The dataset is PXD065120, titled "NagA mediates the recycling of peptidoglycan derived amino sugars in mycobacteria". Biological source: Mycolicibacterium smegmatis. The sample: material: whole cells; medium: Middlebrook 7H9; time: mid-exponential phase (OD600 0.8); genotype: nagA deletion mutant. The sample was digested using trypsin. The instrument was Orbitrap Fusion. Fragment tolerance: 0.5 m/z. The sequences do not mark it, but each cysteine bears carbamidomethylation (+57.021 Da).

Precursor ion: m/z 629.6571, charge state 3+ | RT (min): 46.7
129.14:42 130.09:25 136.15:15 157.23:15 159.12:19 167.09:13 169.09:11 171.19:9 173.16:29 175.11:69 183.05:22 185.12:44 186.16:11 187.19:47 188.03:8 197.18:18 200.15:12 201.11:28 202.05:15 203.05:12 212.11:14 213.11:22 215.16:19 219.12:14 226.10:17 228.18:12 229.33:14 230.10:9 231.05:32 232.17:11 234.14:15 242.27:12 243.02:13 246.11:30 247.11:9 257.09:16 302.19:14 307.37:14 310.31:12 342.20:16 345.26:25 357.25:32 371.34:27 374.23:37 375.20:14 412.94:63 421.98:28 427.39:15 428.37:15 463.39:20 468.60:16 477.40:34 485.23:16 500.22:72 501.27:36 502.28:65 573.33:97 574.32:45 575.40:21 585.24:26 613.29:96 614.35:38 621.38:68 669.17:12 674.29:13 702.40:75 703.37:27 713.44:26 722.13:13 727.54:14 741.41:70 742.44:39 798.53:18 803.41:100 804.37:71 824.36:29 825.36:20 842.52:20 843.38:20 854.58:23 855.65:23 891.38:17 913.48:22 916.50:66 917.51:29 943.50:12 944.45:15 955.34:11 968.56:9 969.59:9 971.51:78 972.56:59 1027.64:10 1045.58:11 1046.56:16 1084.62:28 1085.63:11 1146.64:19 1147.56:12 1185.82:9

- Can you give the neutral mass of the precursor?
  It is 1885.949 Da, since (m/z − 1.00728) × 3 gives that value.

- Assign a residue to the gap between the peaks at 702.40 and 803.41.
  The observed gap, 101.01, agrees with the residue mass of threonine (T), 101.05.

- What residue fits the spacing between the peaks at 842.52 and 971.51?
  Observed difference: 128.99. Matching residue: glutamate (E). Residue mass: 129.04.

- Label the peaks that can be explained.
  175.11 (y1 +R) | 246.11 (y2 +A) | 374.23 (y3 +Q) | 502.28 (y4 +Q) | 573.33 (y5 +A) | 702.40 (y6 +E) | 803.41 (y7 +T) | 916.50 (y8 +L) | 1045.58 (y9 +E) | 1146.64 (y10 +T) | 500.22 (b4) | 613.29 (b5 +L) | 307.37 (b5++) | 741.41 (b6 +Q) | 842.52 (b7 +T) | 421.98 (b7++) | 971.51 (b8 +E) | 1084.62 (b9 +L) | 485.23 (y4-NH3) | 477.40 (b8-H2O++) | 129.14 (a1) | 713.44 (a6) | 228.18 (a2 or y2-H2O) | 371.34 (b6++ or b3) | 574.32 (y5 iso1) | 614.35 (b5 iso1) | 703.37 (y6 iso1) | 742.44 (b6 iso1) | 917.51 (y8 iso1) | 972.56 (b8 iso1) | 1085.63 (b9 iso1) | 1147.56 (y10 iso1)

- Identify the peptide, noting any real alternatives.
  RVDELQTELTEAQQAR
Match probability: 99%

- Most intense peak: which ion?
  Ion: y7. m/z: 803.41. Corresponds to the last 7 residues (TEAQQAR), charge 1+.